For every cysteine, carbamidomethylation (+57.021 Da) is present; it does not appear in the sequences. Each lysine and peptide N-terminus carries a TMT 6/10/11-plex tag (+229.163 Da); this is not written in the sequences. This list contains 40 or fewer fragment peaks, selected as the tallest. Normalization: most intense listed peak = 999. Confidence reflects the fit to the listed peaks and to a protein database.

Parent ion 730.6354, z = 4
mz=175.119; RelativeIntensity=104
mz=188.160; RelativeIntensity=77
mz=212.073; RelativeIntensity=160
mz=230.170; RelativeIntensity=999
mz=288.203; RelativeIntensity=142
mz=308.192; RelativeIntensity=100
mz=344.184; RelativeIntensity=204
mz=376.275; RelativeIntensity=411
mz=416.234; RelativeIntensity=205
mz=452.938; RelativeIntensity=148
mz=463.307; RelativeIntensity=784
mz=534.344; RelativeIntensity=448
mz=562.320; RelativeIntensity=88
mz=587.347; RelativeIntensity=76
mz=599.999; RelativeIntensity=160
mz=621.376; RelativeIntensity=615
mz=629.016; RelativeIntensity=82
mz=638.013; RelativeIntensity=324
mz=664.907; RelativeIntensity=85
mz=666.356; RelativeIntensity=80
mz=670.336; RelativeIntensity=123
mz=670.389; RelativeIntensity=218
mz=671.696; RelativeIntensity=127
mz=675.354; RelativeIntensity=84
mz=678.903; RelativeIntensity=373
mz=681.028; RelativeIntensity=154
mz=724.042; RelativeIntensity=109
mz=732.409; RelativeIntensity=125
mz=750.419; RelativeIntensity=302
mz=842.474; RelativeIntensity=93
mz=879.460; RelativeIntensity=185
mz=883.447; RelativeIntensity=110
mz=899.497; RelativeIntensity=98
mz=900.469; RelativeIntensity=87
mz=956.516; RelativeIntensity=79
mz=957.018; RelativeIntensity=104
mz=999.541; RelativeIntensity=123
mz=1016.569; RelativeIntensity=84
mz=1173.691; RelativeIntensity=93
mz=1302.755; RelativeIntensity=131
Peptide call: ADRDAAAVKPTENNEEESASK, 99%
Elemental formula: C113[13C]12H206N31[15N]3O45; Precursor mass error: -2.2 ppm; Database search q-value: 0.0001; Species: Mus musculus
Peak assignments: 230.170 intact tag, 463.307 y2, 621.376 y4, 534.344 y3, 376.275 y1, 678.903 b9++, 638.013 b14+++, 750.419 y5, 670.389 b9-NH3++, 416.234 b2, 344.184 b4++, 879.460 y6, 599.999 b13+++, 681.028 b15+++, 452.938 b9+++, 732.409 y5-H2O, 999.541 b8, 670.336 b4-NH3, 883.447 b7-NH3, 724.042 b16+++, 957.018 b14++ iso1, 899.497 b13++, 842.474 b12++, 900.469 b7, 956.516 b14++

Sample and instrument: Source organism: Mus musculus. Recorded for this sample: material: liver. Protein cleavage by trypsin. The measurements were made on Q Exactive HF.